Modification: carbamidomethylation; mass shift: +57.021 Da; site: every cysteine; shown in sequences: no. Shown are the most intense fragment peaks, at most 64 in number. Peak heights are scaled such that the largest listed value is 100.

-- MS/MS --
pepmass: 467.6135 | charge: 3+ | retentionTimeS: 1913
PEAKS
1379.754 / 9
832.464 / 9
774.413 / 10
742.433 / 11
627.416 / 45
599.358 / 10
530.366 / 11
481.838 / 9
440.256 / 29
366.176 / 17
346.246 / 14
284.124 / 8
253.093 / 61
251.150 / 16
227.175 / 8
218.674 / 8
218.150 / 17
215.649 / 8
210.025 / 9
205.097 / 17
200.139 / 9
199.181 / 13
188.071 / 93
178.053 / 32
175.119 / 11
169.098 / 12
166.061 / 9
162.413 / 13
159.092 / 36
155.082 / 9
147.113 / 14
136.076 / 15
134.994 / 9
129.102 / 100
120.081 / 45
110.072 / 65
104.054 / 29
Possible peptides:
1) [-17.0265]-QAILLHDPAIKAK 99%
Calculated mass: 1399.8187 Da
Share of listed intensity explained: 41%
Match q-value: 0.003
Order not fixed by the main ion series: Q1-L5, H6-D7, A9-I10
Assignments:
mz,ion
110.072,Imm-H
129.102,y1-H2O
147.113,y1
155.082,a2
200.139,y2-H2O
218.150,y2
284.124,int(DPA)
346.246,y3
366.176,int(LHD)
440.256,y8^2+
530.366,y5
627.416,y6
774.413,b7

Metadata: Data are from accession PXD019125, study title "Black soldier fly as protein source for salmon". Species: Salmo salar. The study tested how diets with graded levels of black soldier fly larvae meal or paste, replacing part of the protein of a fishmeal and plant protein control diet, affect gut health, immune response and the skin mucus proteome of pre-smolt Atlantic salmon. Seven diets (two controls, three larvae meal levels, two larvae paste levels) were fed to triplicate tanks for seven weeks, and skin mucus from three fish per diet was analysed by label-free proteomics. The sample: material: skin mucus; time: 7 weeks of feeding. Peptides were generated by digestion with trypsin. For these measurements the instrument was Q Exactive and fragmentation was done by HCD.